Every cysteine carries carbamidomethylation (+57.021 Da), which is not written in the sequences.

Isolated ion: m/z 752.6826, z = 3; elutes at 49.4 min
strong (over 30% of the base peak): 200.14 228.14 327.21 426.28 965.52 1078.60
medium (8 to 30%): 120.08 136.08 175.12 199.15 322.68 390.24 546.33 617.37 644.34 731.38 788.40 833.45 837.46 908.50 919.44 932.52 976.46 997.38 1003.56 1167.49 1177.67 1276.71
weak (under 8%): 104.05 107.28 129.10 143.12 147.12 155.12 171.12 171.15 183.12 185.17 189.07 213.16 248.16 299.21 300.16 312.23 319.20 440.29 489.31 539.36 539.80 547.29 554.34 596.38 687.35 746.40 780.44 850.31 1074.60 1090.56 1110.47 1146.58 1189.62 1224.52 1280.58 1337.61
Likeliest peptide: YEMSHSDFIGIGMGSPGTVDR (confidence 0.99)
Modified residues: none
Error: +12.1 ppm
Share of listed intensity explained: 21%
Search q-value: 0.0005
Order not fixed by the main ion series: Y1-F8, G17-D20
Interpreted peaks: y6 at 644.34 | y8 at 788.40 | y10 at 976.46 | b10 at 1167.49 | y6++ at 322.68 | y1 at 175.12 | immonium Y at 136.08 | immonium F at 120.08 | y7 at 731.38 | y9 at 919.44 | b8 at 997.38 | immonium M at 104.05 | b9 at 1110.47 | y5 at 547.29 | b12 at 1337.61 | y12 at 1146.58 | b11 at 1280.58
Another precursor seems to contribute: NIVVIGAGYAGVAATK, 2+, precursor 752.44. Ions: y1 at 147.12 | b2 at 228.14 | y2 at 248.16 | y3 at 319.20 | b3 at 327.21 | y4 at 390.24 | b4 at 426.28 | y5 at 489.31 | b5 at 539.36 | y6 at 546.33 | b6 at 596.38 | y7 at 617.37 | y8 at 780.44 | y9 at 837.46 | y10 at 908.50 | y11 at 965.52 | y12 at 1078.60 | y13 at 1177.67

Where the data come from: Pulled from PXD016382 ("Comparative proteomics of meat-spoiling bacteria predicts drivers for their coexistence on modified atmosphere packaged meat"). Recorded for this sample: material: bacterial cells; medium: meat simulation medium; time: exponential growth phase. Proteins were digested with trypsin. Acquisition details: instrument Q Exactive HF-X, fragmentation HCD.